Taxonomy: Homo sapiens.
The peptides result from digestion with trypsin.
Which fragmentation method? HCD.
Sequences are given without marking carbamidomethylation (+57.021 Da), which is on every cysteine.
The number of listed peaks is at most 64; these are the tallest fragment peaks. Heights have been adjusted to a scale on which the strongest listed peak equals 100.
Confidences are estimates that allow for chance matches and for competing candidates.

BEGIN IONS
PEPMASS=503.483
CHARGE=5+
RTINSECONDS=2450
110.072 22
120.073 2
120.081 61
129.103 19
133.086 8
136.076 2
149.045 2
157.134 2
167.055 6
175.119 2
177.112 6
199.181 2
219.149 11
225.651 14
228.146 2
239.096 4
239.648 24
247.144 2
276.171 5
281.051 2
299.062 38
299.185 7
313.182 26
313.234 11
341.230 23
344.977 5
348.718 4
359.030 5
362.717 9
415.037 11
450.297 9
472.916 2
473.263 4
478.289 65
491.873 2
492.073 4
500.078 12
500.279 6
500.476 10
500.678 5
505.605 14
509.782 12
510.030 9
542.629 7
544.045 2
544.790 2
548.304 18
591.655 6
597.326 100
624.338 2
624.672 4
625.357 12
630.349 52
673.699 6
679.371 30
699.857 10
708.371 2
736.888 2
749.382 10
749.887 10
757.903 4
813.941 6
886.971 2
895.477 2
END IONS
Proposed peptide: RALHFVFKVGNRFQTARFYR (confidence 99%)
Modifications: none | Molecular formula: C118H177N37O25 | Calculated mass: 2512.3716 Da | Intensity explained: 71% | Backbone bonds with an ion: 10 of 19
Assigned peaks: 175.119 y1 | 544.790 y8 2+ | 708.371 y11 2+ | 757.903 y12 2+ | 505.605 y12 3+ | 548.304 y13 3+ | 895.477 y14 2+ | 597.326 y14 3+ | 630.349 y15 3+ | 679.371 y16 3+ | 228.146 b2 | 341.230 b3 | 478.289 b4 | 239.648 b4 2+ | 625.357 b5 | 313.182 b5 2+ | 362.717 b6 2+ | 699.857 y11-NH3 2+ | 886.971 y14-NH3 2+ | 313.234 a3 | 450.297 a4 | 500.078 prec-NH3 5+ | 219.149 int. FV-CO | 247.144 int. FV | 276.171 int. FK | 110.072 immonium H | 120.081 immonium F | 136.076 immonium Y | 500.279 prec-NH3 5+ 13C | 500.476 prec-NH3 5+ 13C2 | 500.678 prec-NH3 5+ 13C3